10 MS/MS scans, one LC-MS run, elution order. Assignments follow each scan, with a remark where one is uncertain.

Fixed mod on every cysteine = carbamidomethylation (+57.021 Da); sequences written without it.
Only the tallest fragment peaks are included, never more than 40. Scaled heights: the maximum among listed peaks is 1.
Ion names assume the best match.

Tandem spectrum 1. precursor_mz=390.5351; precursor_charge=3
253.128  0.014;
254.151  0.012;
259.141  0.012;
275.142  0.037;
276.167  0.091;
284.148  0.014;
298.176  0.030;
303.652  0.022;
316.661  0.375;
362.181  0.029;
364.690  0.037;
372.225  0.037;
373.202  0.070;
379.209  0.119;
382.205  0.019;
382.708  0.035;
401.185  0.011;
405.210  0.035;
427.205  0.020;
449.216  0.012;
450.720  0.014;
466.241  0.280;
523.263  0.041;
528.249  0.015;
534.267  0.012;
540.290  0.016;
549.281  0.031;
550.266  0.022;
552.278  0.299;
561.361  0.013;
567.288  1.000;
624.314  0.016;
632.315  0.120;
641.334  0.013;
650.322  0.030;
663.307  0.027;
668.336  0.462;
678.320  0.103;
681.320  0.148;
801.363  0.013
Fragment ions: none
Possible identities: unassigned
Observed mass: 1168.583 Da

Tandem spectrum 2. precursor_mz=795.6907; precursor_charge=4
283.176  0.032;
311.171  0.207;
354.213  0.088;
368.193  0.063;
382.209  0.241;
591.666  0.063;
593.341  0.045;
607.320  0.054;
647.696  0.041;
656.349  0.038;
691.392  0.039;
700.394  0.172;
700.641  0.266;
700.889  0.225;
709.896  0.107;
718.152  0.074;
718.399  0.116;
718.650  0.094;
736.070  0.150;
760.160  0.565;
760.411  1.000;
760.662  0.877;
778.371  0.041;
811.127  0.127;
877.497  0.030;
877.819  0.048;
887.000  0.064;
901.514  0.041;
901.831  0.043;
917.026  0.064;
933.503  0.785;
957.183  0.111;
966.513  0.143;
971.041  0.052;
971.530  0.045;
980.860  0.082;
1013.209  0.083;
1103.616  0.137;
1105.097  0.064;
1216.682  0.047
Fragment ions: none
Possible identities: unidentified
Observed mass: 3178.734 Da

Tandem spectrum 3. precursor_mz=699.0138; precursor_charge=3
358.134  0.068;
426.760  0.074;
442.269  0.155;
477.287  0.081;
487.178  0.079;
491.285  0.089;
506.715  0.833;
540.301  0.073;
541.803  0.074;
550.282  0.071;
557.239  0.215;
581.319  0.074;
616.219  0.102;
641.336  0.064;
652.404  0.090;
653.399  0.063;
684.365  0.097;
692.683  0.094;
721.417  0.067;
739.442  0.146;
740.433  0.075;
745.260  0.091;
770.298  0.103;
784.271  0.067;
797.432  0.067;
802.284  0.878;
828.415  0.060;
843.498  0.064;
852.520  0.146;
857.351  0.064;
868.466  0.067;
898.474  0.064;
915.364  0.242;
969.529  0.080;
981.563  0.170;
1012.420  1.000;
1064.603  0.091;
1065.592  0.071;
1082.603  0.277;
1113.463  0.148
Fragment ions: none
Possible identities: unknown
Observed mass: 2094.020 Da

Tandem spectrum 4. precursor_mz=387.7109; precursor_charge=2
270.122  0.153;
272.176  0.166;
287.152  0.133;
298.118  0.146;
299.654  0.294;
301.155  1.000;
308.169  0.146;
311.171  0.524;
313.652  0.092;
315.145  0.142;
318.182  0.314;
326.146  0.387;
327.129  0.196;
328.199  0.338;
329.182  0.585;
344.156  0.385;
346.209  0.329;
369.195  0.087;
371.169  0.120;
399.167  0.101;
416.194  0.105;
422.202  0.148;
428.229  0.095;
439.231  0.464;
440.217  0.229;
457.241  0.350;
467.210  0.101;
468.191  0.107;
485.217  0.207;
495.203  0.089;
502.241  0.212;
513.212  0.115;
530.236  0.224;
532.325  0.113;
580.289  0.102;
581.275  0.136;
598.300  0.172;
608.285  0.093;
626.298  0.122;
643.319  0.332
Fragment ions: none
Possible identities: unassigned
Observed mass: 773.407 Da

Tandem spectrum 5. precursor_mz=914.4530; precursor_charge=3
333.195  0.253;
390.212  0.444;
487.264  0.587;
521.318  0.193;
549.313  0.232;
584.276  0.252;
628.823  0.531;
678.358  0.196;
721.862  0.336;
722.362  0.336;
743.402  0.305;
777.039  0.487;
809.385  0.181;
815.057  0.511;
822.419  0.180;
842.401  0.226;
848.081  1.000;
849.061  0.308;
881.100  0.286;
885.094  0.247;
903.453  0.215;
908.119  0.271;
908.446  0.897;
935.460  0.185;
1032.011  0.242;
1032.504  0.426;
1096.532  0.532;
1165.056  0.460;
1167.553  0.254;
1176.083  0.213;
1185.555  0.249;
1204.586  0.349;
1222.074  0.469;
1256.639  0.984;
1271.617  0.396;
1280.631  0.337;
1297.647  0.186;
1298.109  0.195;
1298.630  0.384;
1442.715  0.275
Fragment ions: none
Possible identities: none found
Observed mass: 2740.337 Da
Seems to contain ions of: VVVNHEEQYSIWPADRENALGWK [z=3] - y2 333.195, y3 390.212, b5 549.313, b6 678.358, b8 935.460, b10 1185.555, y11 1256.639, b11 1298.630, y12 1442.715

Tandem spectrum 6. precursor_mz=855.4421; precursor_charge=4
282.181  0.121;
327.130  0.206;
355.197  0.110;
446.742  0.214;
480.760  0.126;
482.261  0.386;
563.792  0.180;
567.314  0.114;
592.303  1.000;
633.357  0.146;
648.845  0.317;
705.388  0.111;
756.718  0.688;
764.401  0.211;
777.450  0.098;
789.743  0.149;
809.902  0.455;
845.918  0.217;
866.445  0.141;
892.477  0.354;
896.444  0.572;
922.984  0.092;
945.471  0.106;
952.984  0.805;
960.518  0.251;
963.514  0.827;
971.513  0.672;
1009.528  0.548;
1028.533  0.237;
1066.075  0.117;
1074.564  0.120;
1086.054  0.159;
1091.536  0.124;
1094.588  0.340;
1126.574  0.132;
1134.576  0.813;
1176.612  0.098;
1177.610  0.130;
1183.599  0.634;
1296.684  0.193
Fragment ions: none
Possible identities: not identified
Observed mass: 3417.739 Da

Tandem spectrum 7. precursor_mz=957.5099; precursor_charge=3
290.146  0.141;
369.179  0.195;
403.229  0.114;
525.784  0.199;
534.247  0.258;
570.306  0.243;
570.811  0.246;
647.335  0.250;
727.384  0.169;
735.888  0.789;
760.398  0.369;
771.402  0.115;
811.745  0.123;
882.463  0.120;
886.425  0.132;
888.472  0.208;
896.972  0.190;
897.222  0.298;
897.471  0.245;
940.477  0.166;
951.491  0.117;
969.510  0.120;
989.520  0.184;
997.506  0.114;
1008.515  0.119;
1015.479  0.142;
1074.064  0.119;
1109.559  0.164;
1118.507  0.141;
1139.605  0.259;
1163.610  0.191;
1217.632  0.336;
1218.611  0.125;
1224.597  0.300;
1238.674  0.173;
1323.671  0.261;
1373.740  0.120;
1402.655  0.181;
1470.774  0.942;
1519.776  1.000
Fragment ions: none
Possible identities: no peptide assigned
Observed mass: 2869.508 Da

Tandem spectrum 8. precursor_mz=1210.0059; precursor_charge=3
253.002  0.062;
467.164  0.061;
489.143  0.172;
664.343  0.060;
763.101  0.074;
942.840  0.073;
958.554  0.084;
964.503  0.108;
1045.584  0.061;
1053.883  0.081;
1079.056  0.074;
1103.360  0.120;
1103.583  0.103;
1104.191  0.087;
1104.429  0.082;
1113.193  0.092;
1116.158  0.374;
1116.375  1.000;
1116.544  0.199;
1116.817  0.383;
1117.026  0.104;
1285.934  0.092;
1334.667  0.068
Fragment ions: none
Possible identities: no reliable match
Observed mass: 3626.996 Da

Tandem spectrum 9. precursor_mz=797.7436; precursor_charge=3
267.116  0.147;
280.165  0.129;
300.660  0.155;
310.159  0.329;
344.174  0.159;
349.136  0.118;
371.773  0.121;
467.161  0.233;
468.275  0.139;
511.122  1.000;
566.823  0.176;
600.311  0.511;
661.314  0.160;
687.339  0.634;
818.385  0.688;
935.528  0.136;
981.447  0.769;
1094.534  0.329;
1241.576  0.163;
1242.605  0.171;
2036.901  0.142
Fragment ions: none
Possible identities: none found
Observed mass: 2390.209 Da

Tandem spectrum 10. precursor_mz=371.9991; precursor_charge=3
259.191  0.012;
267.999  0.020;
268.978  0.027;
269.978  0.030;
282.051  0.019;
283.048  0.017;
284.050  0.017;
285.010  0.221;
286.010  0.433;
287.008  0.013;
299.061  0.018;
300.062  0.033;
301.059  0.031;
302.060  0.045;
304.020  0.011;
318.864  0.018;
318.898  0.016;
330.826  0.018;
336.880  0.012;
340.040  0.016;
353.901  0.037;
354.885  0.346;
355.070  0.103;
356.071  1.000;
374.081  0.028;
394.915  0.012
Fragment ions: none
Possible identities: unassigned
Observed mass: 1112.975 Da

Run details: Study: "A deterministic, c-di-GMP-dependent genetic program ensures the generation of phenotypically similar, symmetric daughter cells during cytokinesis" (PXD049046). Organism(s): Myxococcus xanthus. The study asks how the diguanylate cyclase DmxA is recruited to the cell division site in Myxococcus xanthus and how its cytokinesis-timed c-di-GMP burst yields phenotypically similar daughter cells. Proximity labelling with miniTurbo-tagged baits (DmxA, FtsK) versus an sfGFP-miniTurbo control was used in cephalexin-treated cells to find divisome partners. Recorded for this sample: material: cells; treatment: biotin 100 µM and cephalexin 35 µg/ml; time: 4 h; medium: 1% CTT liquid medium; extract: streptavidin enrichment of biotinylated proteins, on-bead tryptic digest. Proteolytic enzyme: trypsin. Acquisition: HCD on Orbitrap Exploris 480.